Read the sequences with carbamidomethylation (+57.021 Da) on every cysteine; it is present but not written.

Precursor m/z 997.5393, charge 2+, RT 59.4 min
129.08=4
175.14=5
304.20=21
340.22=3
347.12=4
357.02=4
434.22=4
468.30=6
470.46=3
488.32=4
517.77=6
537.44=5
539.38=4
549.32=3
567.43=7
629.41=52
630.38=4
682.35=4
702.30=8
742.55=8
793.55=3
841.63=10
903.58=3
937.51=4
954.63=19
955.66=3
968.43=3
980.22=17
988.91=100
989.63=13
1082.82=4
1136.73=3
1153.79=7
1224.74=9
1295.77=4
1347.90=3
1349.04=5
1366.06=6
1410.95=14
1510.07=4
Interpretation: QNNKVDAAAQIVIPIDER, very high, 99%
Modified residues: none
Formula: C85H144N26O29
Theoretical neutral mass: 1993.0593 Da
Error: +2.4 ppm
Explained intensity: 72%
Bond coverage: 9 of 17
Protein match: Energy-dependent translational throttle protein EttA (ettA, A0A1S1P0Y7)
Taxon: Methylorubrum extorquens
Neutral mass: 1993.064 Da
Order not shown by the fragments: Q1-K4, I11-I13, P14-D16
Assigned peaks: y1 at 175.14 | y2 at 304.20 | y5 at 629.41 | y8 at 954.63 | y9 at 1082.82 | y11 at 1224.74 | y12 at 1295.77 | y13 at 1410.95 | y14 at 1510.07 | b13 at 1366.06 | b3-NH3 at 340.22 | b4-NH3 at 468.30 | b5-NH3 at 567.43 | b6-NH3 at 682.35 | b13-H2O at 1347.90 | b13-NH3 at 1349.04 | y7 or b8 at 841.63 | p-H2O(2+) at 988.91 | y5 13C at 630.38 | y8 13C at 955.66

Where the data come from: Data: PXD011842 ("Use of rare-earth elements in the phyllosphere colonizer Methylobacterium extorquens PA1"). Biological source: Methylorubrum extorquens PA1. Digestion enzyme: trypsin. MS/MS on Orbitrap Fusion, fragmentation by HCD. Fragment m/z values are accurate only to about 0.5.